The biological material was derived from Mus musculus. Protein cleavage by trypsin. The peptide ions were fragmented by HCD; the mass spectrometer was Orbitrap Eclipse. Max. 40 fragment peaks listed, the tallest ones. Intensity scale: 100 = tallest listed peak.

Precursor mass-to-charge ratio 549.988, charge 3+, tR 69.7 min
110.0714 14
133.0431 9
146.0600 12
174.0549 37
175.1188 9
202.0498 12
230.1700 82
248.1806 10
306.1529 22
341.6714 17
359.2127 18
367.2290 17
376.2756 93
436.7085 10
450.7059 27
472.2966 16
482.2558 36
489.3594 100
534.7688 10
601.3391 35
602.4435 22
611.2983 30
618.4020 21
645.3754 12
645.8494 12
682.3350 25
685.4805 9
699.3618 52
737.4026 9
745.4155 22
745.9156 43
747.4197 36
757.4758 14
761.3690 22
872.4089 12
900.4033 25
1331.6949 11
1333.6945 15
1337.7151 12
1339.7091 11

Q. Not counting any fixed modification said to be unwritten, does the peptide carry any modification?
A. Yes. Reportable: a TMT 6/10/11-plex tag on the N-terminus, carbamidomethylation on C4 and a TMT 6/10/11-plex tag on K9.

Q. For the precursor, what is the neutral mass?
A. 1646.942 Da = 3 × (m/z − 1.00728).

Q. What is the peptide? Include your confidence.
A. [TMT6plex]-ELEC[Carbamidomethyl]IREIK[TMT6plex] - 99%

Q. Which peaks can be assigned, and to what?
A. immonium C(cam) (133.0431), intact tag (230.1700), b1 (359.2127), y1 (376.2756), b2 (472.2966), y2 (489.3594), b3 (601.3391), y3 (618.4020), y8²⁺ (645.3754), y4-NH3 (757.4758), b4 (761.3690)

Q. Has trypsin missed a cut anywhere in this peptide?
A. missed=1; after R6.

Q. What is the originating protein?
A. GMP synthase [glutamine-hydrolyzing] (Gmps, Q3THK7), residues 223 to 231.